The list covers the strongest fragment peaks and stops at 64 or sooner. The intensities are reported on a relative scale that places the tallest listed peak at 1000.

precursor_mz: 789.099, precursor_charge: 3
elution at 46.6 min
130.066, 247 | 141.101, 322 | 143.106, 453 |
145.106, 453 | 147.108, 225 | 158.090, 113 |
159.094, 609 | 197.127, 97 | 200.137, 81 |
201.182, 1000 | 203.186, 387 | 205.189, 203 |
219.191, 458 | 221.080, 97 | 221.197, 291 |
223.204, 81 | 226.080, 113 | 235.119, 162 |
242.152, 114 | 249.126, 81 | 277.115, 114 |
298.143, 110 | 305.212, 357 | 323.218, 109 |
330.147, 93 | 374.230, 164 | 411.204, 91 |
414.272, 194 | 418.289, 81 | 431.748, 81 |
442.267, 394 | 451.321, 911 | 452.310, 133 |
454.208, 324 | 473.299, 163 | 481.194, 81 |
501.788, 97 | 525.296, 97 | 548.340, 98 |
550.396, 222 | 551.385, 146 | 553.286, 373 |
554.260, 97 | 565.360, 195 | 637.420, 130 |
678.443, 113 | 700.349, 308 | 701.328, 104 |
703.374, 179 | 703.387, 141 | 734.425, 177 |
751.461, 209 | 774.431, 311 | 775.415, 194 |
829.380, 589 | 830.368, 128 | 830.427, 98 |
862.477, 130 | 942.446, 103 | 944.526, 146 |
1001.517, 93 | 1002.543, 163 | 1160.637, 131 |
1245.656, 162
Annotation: y1 451.321, imm. W 159.094, b1 442.267, tag ion 305.212, b4 774.431, y2 550.396, y4 751.461, a1 414.272, y4-NH3 734.425, b6 944.526, b3 703.387, y8-H2O 1160.637, y3 637.420, y5-NH3 862.477, ALG internal 242.152, y5-NH3^2 431.748
Peptide call: (itraq8)-HFNALGGWGELQNSVK(itraq8)
Match confidence: very strong
Explained intensity: 31%
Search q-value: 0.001
Protein match: Leukotriene A-4 hydrolase (LTA4H, P09960)
Residues: 340-355
Taxon: Homo sapiens
Measured neutral mass: 2364.275 Da

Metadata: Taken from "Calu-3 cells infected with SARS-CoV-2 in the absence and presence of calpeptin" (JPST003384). Sample: Homo sapiens. Recorded for this sample: strain: Calu-3; material: cells. Peptides were produced with trypsin as the protease. The peptides were measured on TripleTOF 5600.